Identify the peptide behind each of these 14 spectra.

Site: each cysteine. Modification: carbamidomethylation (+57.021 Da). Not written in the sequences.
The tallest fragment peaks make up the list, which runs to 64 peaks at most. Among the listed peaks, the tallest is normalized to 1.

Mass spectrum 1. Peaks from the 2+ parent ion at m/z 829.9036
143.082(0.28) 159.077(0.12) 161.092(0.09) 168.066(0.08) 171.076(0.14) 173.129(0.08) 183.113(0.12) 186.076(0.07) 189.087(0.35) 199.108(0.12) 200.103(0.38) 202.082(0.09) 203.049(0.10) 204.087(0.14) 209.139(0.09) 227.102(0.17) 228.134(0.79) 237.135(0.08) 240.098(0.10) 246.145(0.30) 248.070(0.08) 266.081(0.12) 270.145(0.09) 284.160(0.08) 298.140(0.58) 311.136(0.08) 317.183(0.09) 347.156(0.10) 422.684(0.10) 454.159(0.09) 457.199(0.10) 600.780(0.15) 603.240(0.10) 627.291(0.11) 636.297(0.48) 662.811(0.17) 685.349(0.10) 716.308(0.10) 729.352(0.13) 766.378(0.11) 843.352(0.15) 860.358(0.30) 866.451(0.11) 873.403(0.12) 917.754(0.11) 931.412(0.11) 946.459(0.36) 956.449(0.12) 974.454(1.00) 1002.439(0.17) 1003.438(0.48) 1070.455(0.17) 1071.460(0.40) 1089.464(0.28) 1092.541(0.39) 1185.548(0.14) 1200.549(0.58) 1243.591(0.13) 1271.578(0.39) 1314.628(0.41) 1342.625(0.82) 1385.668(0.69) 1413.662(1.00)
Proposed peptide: SNEELRGSTPEAAAQV
Confidence in the match: 99%
Ion assignments:
246.145 → y2 +QV
317.183 → y3 +A
685.349 → y7
202.082 → b2 +SN
729.352 → b6
873.403 → b8 +GS
974.454 → b9 +T
1200.549 → b11 +PE
600.780 → b11(2+)
1271.578 → b12 +A
636.297 → b12(2+)
1342.625 → b13 +A
1413.662 → b14 +A
228.134 → y2-18
956.449 → b9-18
627.291 → b12-18(2+)
662.811 → b13-18(2+)
946.459 → a9
1243.591 → a12
1314.628 → a13
1385.668 → a14
298.140 → internal PEA

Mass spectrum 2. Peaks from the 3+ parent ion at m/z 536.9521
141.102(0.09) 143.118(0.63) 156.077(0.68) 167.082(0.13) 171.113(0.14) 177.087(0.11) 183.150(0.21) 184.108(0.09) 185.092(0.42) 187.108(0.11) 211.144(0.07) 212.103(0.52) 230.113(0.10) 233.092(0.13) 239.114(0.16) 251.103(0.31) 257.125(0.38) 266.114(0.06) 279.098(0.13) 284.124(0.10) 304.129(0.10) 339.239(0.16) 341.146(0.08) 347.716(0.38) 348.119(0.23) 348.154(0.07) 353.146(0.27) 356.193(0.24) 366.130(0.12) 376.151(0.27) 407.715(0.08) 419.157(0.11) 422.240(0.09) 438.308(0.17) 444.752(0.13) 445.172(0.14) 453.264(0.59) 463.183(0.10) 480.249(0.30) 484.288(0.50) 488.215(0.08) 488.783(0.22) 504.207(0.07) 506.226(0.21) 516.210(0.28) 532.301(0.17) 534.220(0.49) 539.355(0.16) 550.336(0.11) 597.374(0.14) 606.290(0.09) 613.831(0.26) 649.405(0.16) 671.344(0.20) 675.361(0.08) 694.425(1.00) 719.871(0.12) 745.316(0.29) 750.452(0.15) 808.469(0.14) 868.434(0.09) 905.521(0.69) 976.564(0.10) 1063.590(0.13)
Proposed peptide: GLPDYSAPNPIKVTH
Confidence in the match: 99%
Ion assignments:
156.077 → y1 +H
257.125 → y2 +T
356.193 → y3 +V
484.288 → y4 +K
597.374 → y5 +I
694.425 → y6 +P
347.716 → y6(2+)
808.469 → y7 +N
905.521 → y8 +P
453.264 → y8(2+)
976.564 → y9 +A
488.783 → y9(2+)
1063.590 → y10 +S
532.301 → y10(2+)
613.831 → y11(2+) +Y
671.344 → y12(2+) +D
719.871 → y13(2+) +P
480.249 → y13(3+)
171.113 → b2 +GL
239.114 → y2-18
444.752 → y8-17(2+)
143.118 → a2
183.150 → internal LP-28
184.108 → internal PN-28
211.144 → internal LP
212.103 → internal PN
233.092 → internal YS-18
251.103 → internal YS
279.098 → internal DY
339.239 → internal PIK
348.119 → internal DYS-18
366.130 → internal DYS
376.151 → internal PDY
422.240 → internal PNPI
438.308 → internal PIKV
463.183 → internal PDYS
534.220 → internal PDYSA
539.355 → internal PIKVT
550.336 → internal PNPIK
649.405 → internal PNPIKV

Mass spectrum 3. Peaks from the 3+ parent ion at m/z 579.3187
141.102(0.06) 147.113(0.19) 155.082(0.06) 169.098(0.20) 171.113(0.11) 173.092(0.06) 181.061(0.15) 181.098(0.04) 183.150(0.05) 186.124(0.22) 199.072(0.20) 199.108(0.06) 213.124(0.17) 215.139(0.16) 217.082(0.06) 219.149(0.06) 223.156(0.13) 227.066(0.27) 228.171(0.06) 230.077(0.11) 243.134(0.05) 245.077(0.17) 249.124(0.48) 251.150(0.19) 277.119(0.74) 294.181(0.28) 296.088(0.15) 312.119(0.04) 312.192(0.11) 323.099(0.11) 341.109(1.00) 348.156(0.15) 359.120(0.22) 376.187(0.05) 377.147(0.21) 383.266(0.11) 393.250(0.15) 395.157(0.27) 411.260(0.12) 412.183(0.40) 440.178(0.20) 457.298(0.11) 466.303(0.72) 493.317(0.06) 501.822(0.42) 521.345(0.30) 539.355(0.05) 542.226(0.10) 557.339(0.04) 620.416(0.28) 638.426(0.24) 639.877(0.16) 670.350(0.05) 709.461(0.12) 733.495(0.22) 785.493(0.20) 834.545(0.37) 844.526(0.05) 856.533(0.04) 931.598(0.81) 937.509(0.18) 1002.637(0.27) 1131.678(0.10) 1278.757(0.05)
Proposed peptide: EDNVFEAPTLVKVFK
Confidence in the match: 90%
Ion assignments:
147.113 → y1 +K
294.181 → y2 +F
393.250 → y3 +V
521.345 → y4 +K
620.416 → y5 +V
733.495 → y6 +L
834.545 → y7 +T
931.598 → y8 +P
466.303 → y8(2+)
1002.637 → y9 +A
501.822 → y9(2+)
1131.678 → y10 +E
1278.757 → y11 +F
639.877 → y11(2+)
245.077 → b2 +ED
359.120 → b3 +N
457.298 → y8-18(2+)
557.339 → y10-18(2+)
227.066 → b2-18
341.109 → b3-18
440.178 → b4-18
217.082 → a2
141.102 → internal AP-28
169.098 → internal AP
171.113 → internal PT-28
181.098 → internal PT-18
199.108 → internal PT
215.139 → internal TL
228.171 → internal VK
230.077 → internal DN
249.124 → internal FE-28
277.119 → internal FE
312.192 → internal PTL
348.156 → internal FEA
376.187 → internal VFE
411.260 → internal PTLV
539.355 → internal PTLVK
638.426 → internal PTLVKV

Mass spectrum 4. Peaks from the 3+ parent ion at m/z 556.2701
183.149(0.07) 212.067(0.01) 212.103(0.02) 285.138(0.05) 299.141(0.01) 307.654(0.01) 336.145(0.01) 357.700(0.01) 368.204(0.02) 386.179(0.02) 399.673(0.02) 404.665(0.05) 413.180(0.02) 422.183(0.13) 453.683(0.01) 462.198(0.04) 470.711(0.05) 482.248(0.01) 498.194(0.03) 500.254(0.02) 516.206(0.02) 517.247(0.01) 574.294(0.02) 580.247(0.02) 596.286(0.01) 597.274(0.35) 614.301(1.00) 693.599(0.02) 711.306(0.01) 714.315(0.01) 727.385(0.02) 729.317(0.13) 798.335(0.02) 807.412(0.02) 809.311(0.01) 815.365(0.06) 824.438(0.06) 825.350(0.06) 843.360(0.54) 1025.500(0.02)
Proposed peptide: EDRDVNNPLPNRGGN
Confidence in the match: 90%
Ion assignments:
517.247 → y5
614.301 → y6 +P
307.654 → y6(2+)
727.385 → y7 +L
824.438 → y8 +P
516.206 → b4
729.317 → b6 +VN
843.360 → b7 +N
422.183 → b7(2+)
470.711 → b8(2+) +P
386.179 → y4-17
807.412 → y8-17
498.194 → b4-18
711.306 → b6-18
825.350 → b7-18
413.180 → b7-18(2+)
462.198 → b8-17(2+)
815.365 → a7
212.103 → internal NP
368.204 → internal PNR
482.248 → internal PNRGG

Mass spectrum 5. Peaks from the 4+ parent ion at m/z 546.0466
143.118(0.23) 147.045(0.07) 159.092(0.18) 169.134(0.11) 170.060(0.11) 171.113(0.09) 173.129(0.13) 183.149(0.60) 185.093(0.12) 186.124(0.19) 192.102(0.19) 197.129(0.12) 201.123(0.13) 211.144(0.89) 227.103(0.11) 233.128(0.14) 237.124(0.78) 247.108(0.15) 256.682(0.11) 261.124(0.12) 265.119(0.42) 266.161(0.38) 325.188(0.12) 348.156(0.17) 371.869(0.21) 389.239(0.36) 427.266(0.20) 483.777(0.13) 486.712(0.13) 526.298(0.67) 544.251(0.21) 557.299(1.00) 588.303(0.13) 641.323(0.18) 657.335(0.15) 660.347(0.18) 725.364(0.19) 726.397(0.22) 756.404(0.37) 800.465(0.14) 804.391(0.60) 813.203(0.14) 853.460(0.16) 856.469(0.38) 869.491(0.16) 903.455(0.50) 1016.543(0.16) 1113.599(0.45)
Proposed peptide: IGKQLTYTYPLVYDHKLE
Confidence in the match: 99%
Ion assignments:
389.239 → y3 +KLE
526.298 → y4 +H
641.323 → y5 +D
804.391 → y6 +Y
903.455 → y7 +V
1016.543 → y8 +L
1113.599 → y9 +P
557.299 → y9(2+)
371.869 → y9(3+)
171.113 → b2 +IG
427.266 → b4 +KQ
143.118 → a2
544.251 → internal YDHK
588.303 → internal PLVYD
725.364 → internal PLVYDH

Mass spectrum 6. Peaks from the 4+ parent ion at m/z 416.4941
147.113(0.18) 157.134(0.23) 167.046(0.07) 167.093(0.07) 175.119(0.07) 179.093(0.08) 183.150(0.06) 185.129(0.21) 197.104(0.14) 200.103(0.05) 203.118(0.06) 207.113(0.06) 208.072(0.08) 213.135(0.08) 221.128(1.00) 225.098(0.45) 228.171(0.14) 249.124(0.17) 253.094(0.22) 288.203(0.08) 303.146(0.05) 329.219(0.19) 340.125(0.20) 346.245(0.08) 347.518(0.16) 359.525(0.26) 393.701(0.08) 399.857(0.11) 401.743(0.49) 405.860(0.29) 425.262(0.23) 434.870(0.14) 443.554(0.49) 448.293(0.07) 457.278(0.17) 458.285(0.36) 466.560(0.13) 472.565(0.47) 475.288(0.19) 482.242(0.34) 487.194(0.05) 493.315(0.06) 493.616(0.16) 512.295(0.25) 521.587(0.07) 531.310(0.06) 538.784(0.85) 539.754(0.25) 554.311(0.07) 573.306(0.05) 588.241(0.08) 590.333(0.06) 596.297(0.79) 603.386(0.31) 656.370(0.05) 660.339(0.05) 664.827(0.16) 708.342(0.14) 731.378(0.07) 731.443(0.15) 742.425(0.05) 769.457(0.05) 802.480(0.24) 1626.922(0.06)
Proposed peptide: KVTFNSALAQKEAKK
Confidence in the match: 99%
Ion assignments:
147.113 → y1 +K
346.245 → y3 +AK
475.288 → y4 +E
603.386 → y5 +K
731.443 → y6 +Q
802.480 → y7 +A
401.743 → y7(2+)
458.285 → y8(2+) +L
512.295 → y14(3+)
228.171 → b2 +KV
329.219 → b3 +T
590.333 → b5 +FN
457.278 → y4-18
573.306 → b5-17
660.339 → b6-17
731.378 → b7-17

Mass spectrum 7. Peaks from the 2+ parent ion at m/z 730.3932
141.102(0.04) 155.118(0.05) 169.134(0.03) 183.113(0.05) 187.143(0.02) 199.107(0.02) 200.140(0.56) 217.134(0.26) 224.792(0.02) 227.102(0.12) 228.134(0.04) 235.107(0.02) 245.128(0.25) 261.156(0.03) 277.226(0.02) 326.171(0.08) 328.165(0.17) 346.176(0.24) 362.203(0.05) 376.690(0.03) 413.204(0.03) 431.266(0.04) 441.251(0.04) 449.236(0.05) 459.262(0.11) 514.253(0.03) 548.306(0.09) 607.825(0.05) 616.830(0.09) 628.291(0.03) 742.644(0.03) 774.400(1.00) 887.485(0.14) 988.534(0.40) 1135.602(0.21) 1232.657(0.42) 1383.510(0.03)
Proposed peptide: NIPFTLPEVSTNK
Confidence in the match: 99%
Ion assignments:
261.156 → y2 +NK
362.203 → y3 +T
449.236 → y4 +S
548.306 → y5 +V
774.400 → y7 +PE
887.485 → y8 +L
988.534 → y9 +T
1135.602 → y10 +F
1232.657 → y11 +P
616.830 → y11(2+)
228.134 → b2 +NI
607.825 → y11-18(2+)
200.140 → a2
199.107 → internal PE-28
217.134 → internal PF-28
227.102 → internal PE
245.128 → internal PF
326.171 → internal PEV
328.165 → internal PFT-18
346.176 → internal PFT
413.204 → internal PEVS
459.262 → internal IPFT
514.253 → internal PEVST
628.291 → internal PEVSTN

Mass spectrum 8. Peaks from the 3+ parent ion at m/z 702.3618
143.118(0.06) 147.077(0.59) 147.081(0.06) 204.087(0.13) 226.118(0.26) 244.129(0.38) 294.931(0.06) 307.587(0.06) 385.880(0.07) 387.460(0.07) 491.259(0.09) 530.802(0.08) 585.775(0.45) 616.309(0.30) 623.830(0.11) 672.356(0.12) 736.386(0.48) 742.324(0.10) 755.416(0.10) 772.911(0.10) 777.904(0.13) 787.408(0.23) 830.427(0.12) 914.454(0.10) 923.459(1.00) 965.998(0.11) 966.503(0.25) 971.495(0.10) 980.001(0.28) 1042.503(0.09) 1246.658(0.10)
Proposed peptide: ADQRKGVKYEAPQTTDGLAG
Confidence in the match: 90%
Ion assignments:
147.077 → y2 +AG
755.416 → b7
1246.658 → b11
623.830 → b11(2+)
672.356 → b12(2+) +P
736.386 → b13(2+) +Q
923.459 → b17(2+)
980.001 → b18(2+) +L
777.904 → b14-18(2+)
914.454 → b17-18(2+)
971.495 → b18-17(2+)
226.118 → internal PQ

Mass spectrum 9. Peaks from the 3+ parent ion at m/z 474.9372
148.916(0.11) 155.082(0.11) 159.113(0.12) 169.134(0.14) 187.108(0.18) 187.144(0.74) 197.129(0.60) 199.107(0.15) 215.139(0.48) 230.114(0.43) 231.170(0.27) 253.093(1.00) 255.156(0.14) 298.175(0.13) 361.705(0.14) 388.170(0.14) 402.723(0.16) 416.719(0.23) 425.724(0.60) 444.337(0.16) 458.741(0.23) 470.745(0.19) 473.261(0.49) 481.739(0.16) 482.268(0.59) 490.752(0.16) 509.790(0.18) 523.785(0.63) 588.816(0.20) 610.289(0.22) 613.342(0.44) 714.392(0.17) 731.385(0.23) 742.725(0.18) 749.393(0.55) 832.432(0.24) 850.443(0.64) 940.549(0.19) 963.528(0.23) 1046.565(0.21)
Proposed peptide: DHKGPTITLTQIV
Confidence in the match: 90%
Ion assignments:
231.170 → y2 +IV
253.093 → b2 +DH
749.393 → b7
850.443 → b8 +T
425.724 → b8(2+)
963.528 → b9 +L
482.268 → b9(2+)
731.385 → b7-18
832.432 → b8-18
416.719 → b8-18(2+)
473.261 → b9-18(2+)
1046.565 → b10-18
523.785 → b10-18(2+)
155.082 → internal GP
187.144 → internal TI-28
197.129 → internal TI-18
199.107 → internal PT
215.139 → internal TI
230.114 → internal TQ

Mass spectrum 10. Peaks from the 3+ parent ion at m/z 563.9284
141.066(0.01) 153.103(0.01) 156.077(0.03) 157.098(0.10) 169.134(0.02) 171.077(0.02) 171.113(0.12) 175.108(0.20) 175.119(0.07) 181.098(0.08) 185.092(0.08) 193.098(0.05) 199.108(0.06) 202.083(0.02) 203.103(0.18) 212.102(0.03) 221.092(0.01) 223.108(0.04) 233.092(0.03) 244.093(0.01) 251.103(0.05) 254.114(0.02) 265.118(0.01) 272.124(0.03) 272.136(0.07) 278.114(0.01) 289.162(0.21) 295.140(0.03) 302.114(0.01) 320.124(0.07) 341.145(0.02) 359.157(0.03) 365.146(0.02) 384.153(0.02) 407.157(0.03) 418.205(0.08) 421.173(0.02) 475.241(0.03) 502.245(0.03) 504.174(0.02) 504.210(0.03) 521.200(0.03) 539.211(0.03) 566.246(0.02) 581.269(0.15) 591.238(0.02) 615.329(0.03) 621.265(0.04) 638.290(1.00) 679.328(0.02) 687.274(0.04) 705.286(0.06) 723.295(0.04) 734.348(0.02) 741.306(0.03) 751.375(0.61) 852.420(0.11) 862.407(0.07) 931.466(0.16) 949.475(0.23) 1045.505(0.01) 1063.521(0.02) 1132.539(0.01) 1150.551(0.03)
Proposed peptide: TTSSYSNPTIGYENR
Confidence in the match: 99%
Ion assignments:
175.119 → y1 +R
289.162 → y2 +N
418.205 → y3 +E
581.269 → y4 +Y
638.290 → y5 +G
751.375 → y6 +I
852.420 → y7 +T
949.475 → y8 +P
475.241 → y8(2+)
1063.521 → y9 +N
1150.551 → y10 +S
203.103 → b2 +TT
741.306 → b7
272.136 → y2-17
621.265 → y5-17
734.348 → y6-17
931.466 → y8-18
1045.505 → y9-18
1132.539 → y10-18
185.092 → b2-18
272.124 → b3-18
359.157 → b4-18
723.295 → b7-18
175.108 → a2
171.113 → internal IG
181.098 → internal PT-18
193.098 → internal GY-28
199.108 → internal PT
202.083 → internal SN
212.102 → internal NP
221.092 → internal GY
223.108 → internal SY-28
233.092 → internal SY-18
244.093 → internal EN
251.103 → internal SY
365.146 → internal YSN
407.157 → internal YEN

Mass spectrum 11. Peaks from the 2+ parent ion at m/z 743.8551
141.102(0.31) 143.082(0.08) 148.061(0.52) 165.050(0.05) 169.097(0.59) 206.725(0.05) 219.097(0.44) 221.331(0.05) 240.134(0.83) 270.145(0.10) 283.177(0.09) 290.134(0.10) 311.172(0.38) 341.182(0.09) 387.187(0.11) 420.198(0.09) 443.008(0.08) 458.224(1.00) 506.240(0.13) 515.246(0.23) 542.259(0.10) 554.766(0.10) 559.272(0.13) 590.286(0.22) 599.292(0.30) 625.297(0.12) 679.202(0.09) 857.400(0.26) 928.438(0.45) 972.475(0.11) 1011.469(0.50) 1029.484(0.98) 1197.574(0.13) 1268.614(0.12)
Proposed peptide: KEEPASGSAATPAAAE
Confidence in the match: 90%
Ion assignments:
148.061 → y1 +E
219.097 → y2 +A
290.134 → y3 +A
458.224 → y5 +PA
559.272 → y6 +T
387.187 → b3 +KEE
857.400 → b9
928.438 → b10 +A
1029.484 → b11 +T
515.246 → b11(2+)
1197.574 → b13 +PA
599.292 → b13(2+)
1268.614 → b14 +A
240.134 → b2-18
420.198 → b9-18(2+)
1011.469 → b11-18
506.240 → b11-18(2+)
554.766 → b12-18(2+)
590.286 → b13-18(2+)
141.102 → internal PA-28
143.082 → internal AA
169.097 → internal PA
270.145 → internal ATP
311.172 → internal PAAA
341.182 → internal AATP

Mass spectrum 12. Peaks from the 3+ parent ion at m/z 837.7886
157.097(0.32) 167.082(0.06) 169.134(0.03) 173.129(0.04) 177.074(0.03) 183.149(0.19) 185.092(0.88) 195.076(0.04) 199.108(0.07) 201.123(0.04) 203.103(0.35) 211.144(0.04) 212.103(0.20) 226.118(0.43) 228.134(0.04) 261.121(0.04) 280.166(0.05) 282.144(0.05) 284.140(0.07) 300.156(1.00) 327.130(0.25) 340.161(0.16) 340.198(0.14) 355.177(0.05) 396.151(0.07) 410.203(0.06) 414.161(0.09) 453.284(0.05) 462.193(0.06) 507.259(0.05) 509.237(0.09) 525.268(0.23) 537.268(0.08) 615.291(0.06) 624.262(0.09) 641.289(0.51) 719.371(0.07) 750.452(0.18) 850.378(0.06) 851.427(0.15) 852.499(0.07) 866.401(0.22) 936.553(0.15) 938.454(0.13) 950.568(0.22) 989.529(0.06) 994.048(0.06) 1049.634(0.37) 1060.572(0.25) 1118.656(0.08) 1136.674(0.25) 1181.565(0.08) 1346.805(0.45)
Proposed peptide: LPNKPTVTVVSPLPNDSINPQPSP
Confidence in the match: 90%
Ion assignments:
203.103 → y2 +SP
300.156 → y3 +P
525.268 → y5 +PQ
211.144 → b2 +LP
453.284 → b4 +NK
750.452 → b7 +PTV
950.568 → b9 +TV
1049.634 → b10 +V
1136.674 → b11 +S
1346.805 → b13 +PL
994.048 → b19(2+)
185.092 → y2-18
282.144 → y3-18
410.203 → y4-18
507.259 → y5-18
1118.656 → b11-18
183.149 → a2
173.129 → internal TV-28
199.108 → internal PT
201.123 → internal TV
212.103 → internal PN
226.118 → internal PQ
228.134 → internal IN
327.130 → internal PND
340.161 → internal NPQ
340.198 → internal PNK
414.161 → internal PNDS
537.268 → internal PLPND
641.289 → internal PNDSIN

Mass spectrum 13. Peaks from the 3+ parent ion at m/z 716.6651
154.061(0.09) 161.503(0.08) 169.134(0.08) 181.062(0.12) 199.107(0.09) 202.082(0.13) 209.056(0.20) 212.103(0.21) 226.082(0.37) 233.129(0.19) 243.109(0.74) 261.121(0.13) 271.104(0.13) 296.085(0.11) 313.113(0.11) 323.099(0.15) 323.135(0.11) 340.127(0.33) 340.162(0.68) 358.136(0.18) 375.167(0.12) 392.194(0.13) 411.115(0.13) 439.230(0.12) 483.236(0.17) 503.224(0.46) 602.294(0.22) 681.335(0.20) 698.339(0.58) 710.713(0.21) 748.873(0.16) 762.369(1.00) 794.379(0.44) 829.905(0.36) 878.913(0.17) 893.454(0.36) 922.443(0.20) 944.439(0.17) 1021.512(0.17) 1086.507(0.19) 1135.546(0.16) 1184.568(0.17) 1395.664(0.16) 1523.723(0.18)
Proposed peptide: YPNQVYYRPVDQYSNQN
Confidence in the match: 90%
Ion assignments:
261.121 → b2 +YP
375.167 → b3 +N
503.224 → b4 +Q
602.294 → b5 +V
1395.664 → b11
698.339 → b11(2+)
1523.723 → b12 +Q
762.369 → b12(2+)
944.439 → b15(2+) +YSN
243.109 → b2-18
358.136 → b3-17
878.913 → b14-17(2+)
233.129 → a2
202.082 → internal SN
212.103 → internal PN
340.162 → internal PNQ
439.230 → internal PNQV
483.236 → internal YYR

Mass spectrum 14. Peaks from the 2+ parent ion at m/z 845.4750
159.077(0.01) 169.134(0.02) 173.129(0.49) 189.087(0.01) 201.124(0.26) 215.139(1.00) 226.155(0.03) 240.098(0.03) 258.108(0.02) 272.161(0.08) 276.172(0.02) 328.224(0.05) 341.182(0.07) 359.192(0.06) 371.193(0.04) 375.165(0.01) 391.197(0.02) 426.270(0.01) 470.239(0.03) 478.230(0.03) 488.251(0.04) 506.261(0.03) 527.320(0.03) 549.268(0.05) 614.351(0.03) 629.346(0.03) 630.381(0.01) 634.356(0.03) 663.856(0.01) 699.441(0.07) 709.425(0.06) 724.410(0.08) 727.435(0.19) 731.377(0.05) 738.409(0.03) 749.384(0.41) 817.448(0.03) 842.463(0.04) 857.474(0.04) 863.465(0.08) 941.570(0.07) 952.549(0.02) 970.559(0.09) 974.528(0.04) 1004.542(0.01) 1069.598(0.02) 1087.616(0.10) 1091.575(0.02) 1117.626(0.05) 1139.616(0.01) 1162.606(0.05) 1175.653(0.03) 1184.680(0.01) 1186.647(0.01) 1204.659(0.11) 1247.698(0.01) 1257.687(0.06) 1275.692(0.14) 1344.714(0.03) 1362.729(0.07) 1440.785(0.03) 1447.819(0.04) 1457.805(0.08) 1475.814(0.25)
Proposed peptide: SIASFKDPKISTSLPV
Confidence in the match: 99%
Ion assignments:
215.139 → y2 +PV
328.224 → y3 +L
941.570 → y9
1184.680 → y11 +KD
201.124 → b2 +SI
272.161 → b3 +A
359.192 → b4 +S
506.261 → b5 +F
634.356 → b6 +K
749.384 → b7 +D
974.528 → b9 +PK
1087.616 → b10 +I
1275.692 → b12 +ST
1362.729 → b13 +S
1475.814 → b14 +L
738.409 → b14(2+)
341.182 → b4-18
488.251 → b5-18
731.377 → b7-18
1069.598 → b10-18
1257.687 → b12-18
629.346 → b12-18(2+)
1344.714 → b13-18
1457.805 → b14-18
173.129 → a2
1247.698 → a12
1447.819 → a14
159.077 → internal AS
189.087 → internal ST
226.155 → internal PK
276.172 → internal FK
391.197 → internal FKD
426.270 → internal PKIS
478.230 → internal SFKD
527.320 → internal PKIST
614.351 → internal PKISTS

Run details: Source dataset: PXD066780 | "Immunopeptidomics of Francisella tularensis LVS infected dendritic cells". No enzymatic digestion preceded the measurement of these peptides. The experiment used Q Exactive as its mass spectrometer.